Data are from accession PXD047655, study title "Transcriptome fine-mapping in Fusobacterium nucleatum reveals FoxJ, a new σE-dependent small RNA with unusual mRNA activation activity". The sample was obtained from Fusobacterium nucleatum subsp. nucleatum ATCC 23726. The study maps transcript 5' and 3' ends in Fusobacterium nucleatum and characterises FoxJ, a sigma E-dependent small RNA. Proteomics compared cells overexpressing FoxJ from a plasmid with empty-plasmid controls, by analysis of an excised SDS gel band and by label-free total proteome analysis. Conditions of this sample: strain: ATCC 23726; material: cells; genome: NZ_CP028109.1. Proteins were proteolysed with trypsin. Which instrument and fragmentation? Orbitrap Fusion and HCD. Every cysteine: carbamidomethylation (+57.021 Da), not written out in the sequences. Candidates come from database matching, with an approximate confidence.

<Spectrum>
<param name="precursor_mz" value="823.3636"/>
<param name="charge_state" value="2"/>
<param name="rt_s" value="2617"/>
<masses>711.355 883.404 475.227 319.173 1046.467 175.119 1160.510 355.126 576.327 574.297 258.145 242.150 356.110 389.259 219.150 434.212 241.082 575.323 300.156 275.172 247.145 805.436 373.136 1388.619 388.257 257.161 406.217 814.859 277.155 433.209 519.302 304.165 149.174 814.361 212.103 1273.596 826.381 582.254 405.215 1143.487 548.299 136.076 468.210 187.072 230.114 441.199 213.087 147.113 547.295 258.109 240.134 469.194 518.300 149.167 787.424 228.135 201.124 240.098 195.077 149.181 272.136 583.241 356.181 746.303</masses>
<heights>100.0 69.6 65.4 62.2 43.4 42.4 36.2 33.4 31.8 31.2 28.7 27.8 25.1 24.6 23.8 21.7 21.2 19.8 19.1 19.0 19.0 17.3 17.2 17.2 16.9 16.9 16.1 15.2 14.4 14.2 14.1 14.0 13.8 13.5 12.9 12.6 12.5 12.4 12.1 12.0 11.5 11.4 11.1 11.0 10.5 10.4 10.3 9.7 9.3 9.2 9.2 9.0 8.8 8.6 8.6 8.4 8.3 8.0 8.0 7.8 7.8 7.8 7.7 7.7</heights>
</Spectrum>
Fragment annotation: y1 at 175.119 | y2 at 304.165 | y4 at 475.227 | y5 at 574.297 | y6 at 711.355 | y7 at 826.381 | y8 at 883.404 | y9 at 1046.467 | y10 at 1160.510 | y11 at 1273.596 | y12 at 1388.619 | b2 at 258.109 | b3 at 373.136 | y10-NH3 at 1143.487 | b2-H2O at 240.098 | b2-NH3 at 241.082 | b3-H2O at 355.126 | b3-NH3 at 356.110 | b4-H2O at 468.210 | b4-NH3 at 469.194 | b5-H2O at 582.254 | b5-NH3 at 583.241 | b6-NH3 at 746.303 | a2 at 230.114 | prec-H2O^2 at 814.361 | prec-NH3^2 at 814.859 | internal-LN at 228.135 | immonium Y at 136.076
Candidate sequences:
- QEDLNYGDHVGNER	99%
Mods: none | Chemical formula: C67H100N22O27 | Monoisotopic mass: 1644.7128 Da | Error: -0.1 ppm | Bonds covered: 11 of 13 | Taxon: Fusobacterium nucleatum | Precursor neutral mass: 1644.713 Da | Order not shown by the fragments: Q1-E2, G11-N12